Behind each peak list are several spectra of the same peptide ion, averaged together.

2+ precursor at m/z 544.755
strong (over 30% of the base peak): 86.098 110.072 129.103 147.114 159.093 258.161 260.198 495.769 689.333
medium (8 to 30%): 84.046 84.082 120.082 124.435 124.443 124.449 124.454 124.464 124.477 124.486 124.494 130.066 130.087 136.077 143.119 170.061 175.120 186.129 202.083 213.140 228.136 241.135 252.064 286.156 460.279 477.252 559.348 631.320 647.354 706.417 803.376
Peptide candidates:
1) SNT(+79.97)FVAELK (0.75)
2) S(+79.97)NTFVAELK (0.25)
The site of the modification is ambiguous.
Source protein: Malate dehydrogenase (mdh, P61889)
Species: Escherichia coli
Fragment assignments under the best match:
m/z 147.114: y1
m/z 260.198: y2
m/z 460.279: y4
m/z 559.348: y5
m/z 706.417: y6
m/z 202.083: b2
m/z 129.103: y1-H2O
m/z 130.087: y1-NH3
m/z 495.769: parent-H3PO4^2+
m/z 84.046: immonium E-H2O
m/z 84.082: immonium K-NH3
m/z 86.098: immonium L/I
m/z 120.082: immonium F

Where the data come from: Species: Escherichia coli. Fragmentation mode: HCD.